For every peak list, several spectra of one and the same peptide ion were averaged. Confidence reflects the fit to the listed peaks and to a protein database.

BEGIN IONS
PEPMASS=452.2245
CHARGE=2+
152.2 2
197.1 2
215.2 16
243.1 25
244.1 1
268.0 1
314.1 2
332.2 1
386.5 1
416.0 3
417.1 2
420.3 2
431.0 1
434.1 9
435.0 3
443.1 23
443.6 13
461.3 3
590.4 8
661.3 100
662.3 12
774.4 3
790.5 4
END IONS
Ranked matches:
#1 LEAEENAK | 99%
Modified residues: none
Backbone bonds with an ion: 5 of 7
Species: Schizosaccharomyces pombe
Stretches of unproven order: N6-K8
Matched peaks:
mz,ion
215.2,a2
243.1,b2
332.2,y3
461.3,y4
590.4,y5
661.3,y6
662.3,y6+i
790.5,y7

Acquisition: The sample derives from Schizosaccharomyces pombe. Fragmentation type: CID. Fragments were measured at unit resolution, so match them within 0.5 m/z.